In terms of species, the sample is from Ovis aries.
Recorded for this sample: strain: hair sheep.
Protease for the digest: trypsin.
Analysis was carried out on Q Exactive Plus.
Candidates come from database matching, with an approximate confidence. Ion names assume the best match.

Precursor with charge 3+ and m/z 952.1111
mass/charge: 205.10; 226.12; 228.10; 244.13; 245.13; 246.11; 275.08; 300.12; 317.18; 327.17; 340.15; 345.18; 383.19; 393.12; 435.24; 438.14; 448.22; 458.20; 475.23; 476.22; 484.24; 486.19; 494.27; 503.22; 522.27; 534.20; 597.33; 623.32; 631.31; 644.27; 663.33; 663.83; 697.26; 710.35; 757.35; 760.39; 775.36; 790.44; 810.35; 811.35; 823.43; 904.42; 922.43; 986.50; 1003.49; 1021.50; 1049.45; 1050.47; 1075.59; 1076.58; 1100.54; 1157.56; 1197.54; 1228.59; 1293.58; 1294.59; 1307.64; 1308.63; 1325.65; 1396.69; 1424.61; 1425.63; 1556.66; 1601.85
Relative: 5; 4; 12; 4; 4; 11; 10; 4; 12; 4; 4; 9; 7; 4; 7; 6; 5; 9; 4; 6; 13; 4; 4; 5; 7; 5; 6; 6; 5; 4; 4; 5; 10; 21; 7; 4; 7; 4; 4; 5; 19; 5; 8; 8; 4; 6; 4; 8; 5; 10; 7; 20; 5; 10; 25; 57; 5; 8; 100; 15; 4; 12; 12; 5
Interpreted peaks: b2 = 205.10, internal PAG = 226.12, internal C(cam)N = 275.08, internal SPD = 300.12, y3 = 435.24, internal C(cam)NY = 438.14, internal PDSAL = 484.24, y4 = 522.27, y5 = 623.32, internal PDSALF = 631.31, b7-H2O = 644.27, y12++ = 663.33, y12++ 13C = 663.83, y6 = 710.35, b8-H2O = 757.35, b8 = 775.36, y7 = 823.43, b9-H2O = 904.42, b9 = 922.43, y8 = 986.50, b10-H2O = 1003.49, b10 = 1021.50, y9 = 1100.54, y10 = 1157.56, y11 = 1228.59, y12-H2O = 1307.64, y12-NH3 = 1308.63, y12 = 1325.65, y13 = 1396.69
Proposed sequence: FGSPDSALFVC(cam)NYAPAGNYLSTSPYR
Match confidence: secure
PTMs: carbamidomethylation on C11; Chemical formula: C129H184N32O40S; Mass error: +1.6 ppm; Protein's organism: Ovis aries; Stretches of unproven order: F1-G2, S3-L8, C11-Y13, P24-R26